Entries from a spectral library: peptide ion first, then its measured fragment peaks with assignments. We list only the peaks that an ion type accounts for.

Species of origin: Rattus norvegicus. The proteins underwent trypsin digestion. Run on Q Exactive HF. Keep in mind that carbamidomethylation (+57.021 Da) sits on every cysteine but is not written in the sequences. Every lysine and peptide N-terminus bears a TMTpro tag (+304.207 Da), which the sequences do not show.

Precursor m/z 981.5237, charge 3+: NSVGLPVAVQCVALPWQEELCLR
(169.134 7) [internal PV-CO] | (175.119 6) [y1] | (197.128 6) [internal PV] | (228.134 4) [internal VQ] | (260.105 4) [internal CV] | (268.166 17) [internal GLP] | (284.139 4) [internal PW] | (331.144 4) [internal CVA] | (367.234 4) [internal VGLP] | (388.166 3) [internal VQC] |
(495.293 4) [internal PVAVQ] | (561.318 5) [y4] | (605.359 8) [b3] | (662.380 21) [b4] | (690.361 5) [y5] | (747.470 8) [a5] | (775.464 90) [b5] | (819.404 6) [y6] | (872.517 22) [b6] | (947.463 8) [y7] |
(971.586 32) [b7] | (1042.623 45) [b8] | (1133.542 6) [y8] | (1141.691 26) [b9] | (1213.570 5) [y9-NH3] | (1230.595 100) [y9] | (1269.750 5) [b10] | (1343.677 17) [y10] | (1414.716 20) [y11] | (1429.781 14) [b11] |
(1513.785 6) [y12] | (1673.815 6) [y13]
Match probability: 99%

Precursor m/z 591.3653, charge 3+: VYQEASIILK
(136.076 27) [imm Y] | (201.123 6) [internal SI] | (258.108 5) [internal QE] | (305.214 9) [intact tag] | (404.283 45) [b1] | (451.320 86) [y1] | (564.404 95) [y2] | (567.346 51) [b2] | (667.410 5) [a3] | (677.488 53) [y3] |
(695.405 85) [b3] | (790.572 6) [y4] | (807.421 6) [b4-NH3] | (824.447 85) [b4] | (877.604 7) [y5] | (895.484 30) [b5] | (964.506 100) [b6-H2O] | (982.517 53) [b6] | (1077.591 12) [b7-H2O] | (1095.601 8) [b7]
Match probability: 99%